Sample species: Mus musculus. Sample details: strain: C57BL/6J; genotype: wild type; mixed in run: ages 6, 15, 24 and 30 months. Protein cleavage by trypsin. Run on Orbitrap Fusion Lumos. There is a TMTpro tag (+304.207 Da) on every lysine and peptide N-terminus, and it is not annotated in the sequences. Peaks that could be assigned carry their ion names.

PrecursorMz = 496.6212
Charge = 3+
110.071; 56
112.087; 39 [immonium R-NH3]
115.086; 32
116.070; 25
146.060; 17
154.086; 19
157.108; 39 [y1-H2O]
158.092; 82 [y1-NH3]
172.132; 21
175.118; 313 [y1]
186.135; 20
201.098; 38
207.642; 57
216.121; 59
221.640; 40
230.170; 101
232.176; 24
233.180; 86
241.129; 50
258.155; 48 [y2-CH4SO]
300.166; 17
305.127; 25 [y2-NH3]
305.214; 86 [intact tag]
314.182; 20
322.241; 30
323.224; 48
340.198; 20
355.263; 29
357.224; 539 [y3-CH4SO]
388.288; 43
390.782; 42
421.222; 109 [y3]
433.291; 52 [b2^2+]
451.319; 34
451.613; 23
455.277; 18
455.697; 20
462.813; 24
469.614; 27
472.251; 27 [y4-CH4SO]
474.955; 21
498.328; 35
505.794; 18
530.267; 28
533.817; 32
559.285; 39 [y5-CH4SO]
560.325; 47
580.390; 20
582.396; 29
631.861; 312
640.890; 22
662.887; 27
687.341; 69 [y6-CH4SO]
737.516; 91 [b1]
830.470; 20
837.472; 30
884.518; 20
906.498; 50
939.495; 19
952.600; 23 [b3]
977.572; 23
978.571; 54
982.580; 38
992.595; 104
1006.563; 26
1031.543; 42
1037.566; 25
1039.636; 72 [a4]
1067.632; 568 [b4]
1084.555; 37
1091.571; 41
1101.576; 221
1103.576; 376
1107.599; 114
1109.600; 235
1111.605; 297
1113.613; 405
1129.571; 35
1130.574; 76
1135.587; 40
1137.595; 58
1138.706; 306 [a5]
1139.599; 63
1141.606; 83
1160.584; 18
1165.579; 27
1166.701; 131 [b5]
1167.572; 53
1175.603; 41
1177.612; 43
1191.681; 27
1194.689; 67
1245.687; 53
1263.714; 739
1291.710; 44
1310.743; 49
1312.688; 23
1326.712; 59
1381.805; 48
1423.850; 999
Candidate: KQSDVM[Oxidation]R - secure, 98%
Intensity explained: 29%; Cleavages seen: 6 of 6; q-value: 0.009; Source protein: Large ribosomal subunit protein eL15 (Rpl15, Q9CZM2); Taxon: Mus musculus